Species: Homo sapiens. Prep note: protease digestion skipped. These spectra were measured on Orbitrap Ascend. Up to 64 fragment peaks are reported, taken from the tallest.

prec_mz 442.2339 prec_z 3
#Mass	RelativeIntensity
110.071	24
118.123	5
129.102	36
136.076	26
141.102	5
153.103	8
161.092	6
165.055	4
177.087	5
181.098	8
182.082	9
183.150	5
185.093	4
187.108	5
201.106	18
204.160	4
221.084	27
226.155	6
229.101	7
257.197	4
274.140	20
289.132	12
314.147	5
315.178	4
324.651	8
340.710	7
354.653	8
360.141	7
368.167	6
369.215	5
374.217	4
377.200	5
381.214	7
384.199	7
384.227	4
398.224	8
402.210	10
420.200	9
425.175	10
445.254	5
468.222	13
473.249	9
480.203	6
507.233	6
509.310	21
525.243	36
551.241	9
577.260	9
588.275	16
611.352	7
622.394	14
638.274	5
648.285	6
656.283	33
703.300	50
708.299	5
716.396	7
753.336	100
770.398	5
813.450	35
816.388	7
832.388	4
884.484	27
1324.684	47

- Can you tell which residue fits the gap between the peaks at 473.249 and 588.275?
  Peak-to-peak difference 115.026; matches aspartate (D), residue mass 115.027.

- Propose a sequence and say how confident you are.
  RSASADDIKKAY
Confidence: confident

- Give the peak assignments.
  136.076	immonium Y
182.082	y1
315.178	b3
369.215	y6++
374.217	a4
381.214	y3
384.199	b4-H2O
402.210	b4
445.254	a5
473.249	b5
509.310	y4
588.275	b6
622.394	y5
703.300	b7
816.388	b8
1324.684	prec
Further peaks fit a co-eluting peptide: APNKSLPSA (2+), giving y2 177.087, y3 274.140, b6 611.352, y7 716.396, y8 813.450